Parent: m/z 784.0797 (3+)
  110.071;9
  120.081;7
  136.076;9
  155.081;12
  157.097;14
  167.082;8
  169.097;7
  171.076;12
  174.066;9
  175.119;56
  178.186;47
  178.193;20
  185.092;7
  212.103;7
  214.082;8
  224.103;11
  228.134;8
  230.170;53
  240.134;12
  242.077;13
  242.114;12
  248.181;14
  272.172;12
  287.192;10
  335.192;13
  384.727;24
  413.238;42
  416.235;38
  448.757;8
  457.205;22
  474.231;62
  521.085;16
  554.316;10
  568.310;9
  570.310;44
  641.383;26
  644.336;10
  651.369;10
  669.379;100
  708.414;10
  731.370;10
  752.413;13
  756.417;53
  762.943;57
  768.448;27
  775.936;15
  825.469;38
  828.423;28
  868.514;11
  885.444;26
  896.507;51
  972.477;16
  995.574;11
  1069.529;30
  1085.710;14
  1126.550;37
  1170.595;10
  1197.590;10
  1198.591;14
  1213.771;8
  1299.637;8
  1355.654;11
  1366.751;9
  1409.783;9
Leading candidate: [TMT6plex]-GEPGVVGAVGTAGPSGPSGLP[Oxidation]GER, probability 70% or something unlisted, probability 30%
Ion assignments:
- 155.08: internal PG
- 157.10: internal GV
- 167.08: internal PS-18
- 171.08: internal P[Oxidation]G
- 175.12: y1
- 185.09: internal PS
- 224.10: internal GPS-18
- 228.13: internal VGA
- 230.17: whole tag
- 242.11: internal GPS
- 287.19: b1
- 416.24: b2
- 457.21: y4-17
- 474.23: y4
- 570.31: b4
- 641.38: a5
- 644.34: y6
- 651.37: b5-18
- 669.38: b5
- 731.37: y7
- 768.45: b6
- 825.47: b7
- 828.42: y8
- 868.51: a8
- 885.44: y9
- 896.51: b8
- 972.48: y10
- 995.57: b9
- 1069.53: y11
- 1126.55: y12
- 1197.59: y13
- 1198.59: y13 M+1
- 1355.65: y15

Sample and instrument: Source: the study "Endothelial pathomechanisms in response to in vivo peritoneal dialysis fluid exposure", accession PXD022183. This sample is of Homo sapiens origin. Digestion enzyme: trypsin. Spectra were recorded on Q Exactive using HCD fragmentation.